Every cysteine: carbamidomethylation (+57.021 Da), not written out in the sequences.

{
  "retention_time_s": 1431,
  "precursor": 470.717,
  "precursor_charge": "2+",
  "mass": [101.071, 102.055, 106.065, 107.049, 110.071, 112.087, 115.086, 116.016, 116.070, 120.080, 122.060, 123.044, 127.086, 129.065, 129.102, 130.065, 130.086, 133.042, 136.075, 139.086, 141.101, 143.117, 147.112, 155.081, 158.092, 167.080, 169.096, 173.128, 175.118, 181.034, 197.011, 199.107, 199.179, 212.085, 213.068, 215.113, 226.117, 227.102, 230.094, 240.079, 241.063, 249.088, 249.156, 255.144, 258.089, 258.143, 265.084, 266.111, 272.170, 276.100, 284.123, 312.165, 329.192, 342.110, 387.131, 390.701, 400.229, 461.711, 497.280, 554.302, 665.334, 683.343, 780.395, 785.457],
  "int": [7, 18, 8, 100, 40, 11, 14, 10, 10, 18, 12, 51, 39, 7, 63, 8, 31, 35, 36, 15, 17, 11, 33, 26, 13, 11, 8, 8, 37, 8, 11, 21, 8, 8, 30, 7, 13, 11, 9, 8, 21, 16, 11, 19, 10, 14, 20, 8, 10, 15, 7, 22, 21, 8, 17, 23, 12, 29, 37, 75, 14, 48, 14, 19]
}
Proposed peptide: CPEGPAGPR (99%)
PTMs: only the fixed ones
Elemental formula: C38H61N13O13S
Monoisotopic mass: 939.4233 Da
Intensity explained: 39%
Cleavages seen: 8 of 8
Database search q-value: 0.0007
Source protein: Bm8024 (Bm8024, A0A0K0JUJ1)
Protein positions: 95-103
Neutral mass: 939.419 Da
Peak assignments: y6+ = 554.302, y7+ = 683.343, y5+ = 497.280, y1+ = 175.118, a1+ = 133.042, precursor-H2O++ = 461.711, y8++ = 390.701, y3-NH3+ = 312.165, y3+ = 329.192, y2-NH3+ = 255.144, imm. E = 102.055, b3+ = 387.131, y8+ = 780.395, y7-H2O+ = 665.334, y1-NH3+ = 158.092, int GPA = 226.117, y4+ = 400.229, imm. R-NH3 = 112.087, y2+ = 272.170, b2+ = 258.089, a2+ = 230.094, int PEG-H2O = 266.111, b2-H2O+ = 240.079, int PEG = 284.123

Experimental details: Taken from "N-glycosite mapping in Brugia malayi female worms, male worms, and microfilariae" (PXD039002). Sample organism: Brugia malayi. Sample conditions: material: microfilariae; time: microfilariae; treatment: PNGase F deglycosylation in 18O water; extract: total tryptic peptides (no enrichment). Peptides were produced with trypsin as the protease. Instrument: Q Exactive; fragmentation: HCD.